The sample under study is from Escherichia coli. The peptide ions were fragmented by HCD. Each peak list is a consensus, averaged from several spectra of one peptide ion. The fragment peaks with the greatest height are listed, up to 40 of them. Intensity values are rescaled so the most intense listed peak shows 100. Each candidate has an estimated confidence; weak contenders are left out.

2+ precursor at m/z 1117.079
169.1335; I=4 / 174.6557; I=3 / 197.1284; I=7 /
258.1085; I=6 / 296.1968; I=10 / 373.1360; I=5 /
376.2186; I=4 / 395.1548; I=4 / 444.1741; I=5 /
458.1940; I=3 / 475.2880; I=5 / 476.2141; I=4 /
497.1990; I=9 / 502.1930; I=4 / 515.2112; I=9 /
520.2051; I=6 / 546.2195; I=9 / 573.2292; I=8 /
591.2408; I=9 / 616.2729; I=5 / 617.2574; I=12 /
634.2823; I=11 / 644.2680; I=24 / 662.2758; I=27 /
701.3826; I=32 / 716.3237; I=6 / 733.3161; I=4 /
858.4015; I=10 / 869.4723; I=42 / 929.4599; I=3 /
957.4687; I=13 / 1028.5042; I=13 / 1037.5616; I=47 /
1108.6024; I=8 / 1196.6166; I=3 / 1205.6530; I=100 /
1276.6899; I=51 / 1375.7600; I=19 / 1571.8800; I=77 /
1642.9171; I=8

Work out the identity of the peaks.
169.13 = int PV-CO, 197.13 = int PV, 258.11 = int GEA, 296.20 = int PVV, 373.14 = int GQ(+0.98)GE, 376.22 = y3, 475.29 = y4, 502.19 = b5-H2O, 520.21 = b5, 573.23 = b6-H2O, 591.24 = b6, 634.28 = a7, 644.27 = b7-H2O, 662.28 = b7, 701.38 = y6, 858.40 = b9, 869.47 = y8, 957.47 = b10, 1028.50 = b11, 1037.56 = y10, 1108.60 = y11, 1205.65 = y12, 1276.69 = y13, 1375.76 = y14, 1571.88 = y16, 1642.92 = y17

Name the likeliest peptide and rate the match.
FGQ(+0.98)GEAAPVVAPAPAPAPEVQTK (99%)

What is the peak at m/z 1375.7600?
The peak at m/z 1375.7600 is the ion y14, which here means the last 14 residues (VAPAPAPAPEVQTK), charge 1+.

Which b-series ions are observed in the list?
b5, b6, b7, b9, b10 and b11.